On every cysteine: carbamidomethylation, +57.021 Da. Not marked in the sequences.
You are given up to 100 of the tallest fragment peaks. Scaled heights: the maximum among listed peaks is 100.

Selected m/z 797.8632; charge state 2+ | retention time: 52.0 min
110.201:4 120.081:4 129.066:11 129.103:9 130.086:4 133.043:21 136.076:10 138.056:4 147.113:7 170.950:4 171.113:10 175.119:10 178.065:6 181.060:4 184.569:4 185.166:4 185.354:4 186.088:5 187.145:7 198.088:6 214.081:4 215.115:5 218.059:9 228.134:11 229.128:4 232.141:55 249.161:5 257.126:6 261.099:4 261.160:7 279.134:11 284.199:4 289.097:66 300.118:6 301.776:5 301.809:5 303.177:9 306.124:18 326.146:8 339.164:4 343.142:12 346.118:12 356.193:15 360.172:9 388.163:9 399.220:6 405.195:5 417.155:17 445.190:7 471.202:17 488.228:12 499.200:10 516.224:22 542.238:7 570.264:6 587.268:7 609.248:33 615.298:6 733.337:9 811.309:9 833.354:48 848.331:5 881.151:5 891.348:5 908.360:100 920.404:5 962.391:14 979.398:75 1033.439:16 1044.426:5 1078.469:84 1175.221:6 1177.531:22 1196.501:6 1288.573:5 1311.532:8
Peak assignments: 175.119 (y(1) +R), 232.141 (y(2) +G), 303.177 (y(3) +A), 833.354 (y(8)), 962.391 (y(9) +E), 1033.439 (y(10) +A), 1196.501 (y(11) +Y), 1311.532 (y(12) +D), 171.113 (b(2) +LG), 284.199 (b(3) +I), 399.220 (b(4) +D), 1177.531 (b(11)), 215.115 (y(2)-NH3), 133.043 (C(cam) immonium), 136.076 (Y immonium)
Rank 1: LGIDYAEPSCADAGR (99%)
Mods: only the fixed ones | Chemical formula: C66H103N19O25S | Precursor mass error: +1.6 ppm | Explained intensity: 24% | Cleavages seen: 10 of 14 | Protein's organism: Mus musculus | Measured neutral mass: 1593.712 Da

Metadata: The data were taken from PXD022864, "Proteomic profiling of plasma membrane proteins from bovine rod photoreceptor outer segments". Organisms in this study: Bos taurus and Mus musculus. The sample: material: retina serial section; section number: 3. The digest was prepared with trypsin. Recorded with HCD fragmentation (instrument: Q Exactive HF).